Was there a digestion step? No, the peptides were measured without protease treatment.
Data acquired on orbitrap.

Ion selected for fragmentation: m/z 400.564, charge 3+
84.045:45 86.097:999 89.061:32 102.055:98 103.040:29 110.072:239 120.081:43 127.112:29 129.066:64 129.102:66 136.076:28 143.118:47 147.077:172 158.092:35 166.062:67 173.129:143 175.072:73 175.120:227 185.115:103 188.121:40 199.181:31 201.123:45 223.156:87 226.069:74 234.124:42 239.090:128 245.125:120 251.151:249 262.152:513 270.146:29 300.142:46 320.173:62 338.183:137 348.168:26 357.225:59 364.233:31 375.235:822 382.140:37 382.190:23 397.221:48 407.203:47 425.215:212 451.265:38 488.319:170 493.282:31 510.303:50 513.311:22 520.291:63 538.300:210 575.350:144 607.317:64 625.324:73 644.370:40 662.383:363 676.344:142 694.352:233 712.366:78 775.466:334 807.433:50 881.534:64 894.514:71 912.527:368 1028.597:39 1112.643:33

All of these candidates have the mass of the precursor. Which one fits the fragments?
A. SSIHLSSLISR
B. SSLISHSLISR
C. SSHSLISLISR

SSIHLSSLISR, choice A. b and y ions matched in the spectrum: 15 for A, 12 for B and 11 for C.

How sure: very strong
Peak identities: {"86.097": "imm. L/I", "110.072": "imm. H", "147.077": "a2", "158.092": "y1-NH3", "173.129": "int SI-CO", "175.072": "b2", "175.120": "y1", "188.121": "y3^2+", "201.123": "int SI", "223.156": "int IH-CO", "245.125": "y2-NH3", "251.151": "int IH", "262.152": "y2", "270.146": "b3-H2O", "320.173": "int SIH-H2O", "338.183": "int SIH", "357.225": "y3-H2O", "364.233": "int IHL", "375.235": "y3", "397.221": "a4", "407.203": "b4-H2O", "425.215": "b4", "451.265": "int SIHL", "488.319": "y4", "510.303": "a5", "513.311": "y9^2+", "520.291": "b5-H2O", "538.300": "b5", "575.350": "y5", "607.317": "b6-H2O", "644.370": "y6-H2O", "662.383": "y6", "694.352": "b7-H2O", "712.366": "b7", "775.466": "y7", "807.433": "b8-H2O", "894.514": "y8-H2O", "912.527": "y8", "1112.643": "y10"}